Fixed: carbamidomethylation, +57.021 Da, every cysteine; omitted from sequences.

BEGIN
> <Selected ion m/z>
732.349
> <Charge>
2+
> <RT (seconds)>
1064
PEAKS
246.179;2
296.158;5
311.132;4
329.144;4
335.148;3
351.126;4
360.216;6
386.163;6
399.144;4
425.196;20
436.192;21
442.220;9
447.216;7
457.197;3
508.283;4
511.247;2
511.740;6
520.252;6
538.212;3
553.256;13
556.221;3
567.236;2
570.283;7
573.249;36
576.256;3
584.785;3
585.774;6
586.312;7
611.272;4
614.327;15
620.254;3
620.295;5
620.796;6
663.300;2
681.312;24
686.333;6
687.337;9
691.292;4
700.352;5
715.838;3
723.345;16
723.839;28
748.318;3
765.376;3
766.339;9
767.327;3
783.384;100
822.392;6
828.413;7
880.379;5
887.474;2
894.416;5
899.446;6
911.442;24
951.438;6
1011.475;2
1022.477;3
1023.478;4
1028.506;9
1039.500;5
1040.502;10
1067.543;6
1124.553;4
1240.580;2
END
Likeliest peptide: (pyro)-QLAEQQPIHTCR (confident, 99%)
Mods: cyclisation to pyroglutamate on the N-terminus
Elemental formula: C61H98N20O20S
Monoisotopic mass: 1462.6987 Da
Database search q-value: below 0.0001
Precursor neutral mass: 1462.683 Da
Residues whose order the peaks leave open: Q1-L2, C11-R12
Peaks accounted for:
783.384,y6
573.249,y4
723.839,parent-NH3^2
681.312,b6
911.442,y7
436.192,y3
425.196,b4
723.345,parent-H2O^2
553.256,b5
1028.506,b9
447.216,y7-H2O^2
620.796,y10^2 13C
686.333,y5
520.252,y8^2
511.740,y8-NH3^2
386.163,EQQ internal
296.158,b3
1039.500,y8
894.416,y7-NH3
620.295,y10^2
329.144,AEQ internal
311.132,AEQ-H2O internal
457.197,AEQQ internal
576.256,y9-NH3^2
765.376,y6-H2O
335.148,y2
556.221,y4-NH3
1022.477,y8-NH3
1011.475,b9-NH3
511.247,y8-H2O^2
663.300,b6-H2O

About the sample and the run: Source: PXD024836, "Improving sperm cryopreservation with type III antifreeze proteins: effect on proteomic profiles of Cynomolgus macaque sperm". Conditions of this sample: organism: Macaca fascicularis; material: sperm. Proteins were digested with trypsin. What were the spectra measured on? timsTOF Pro.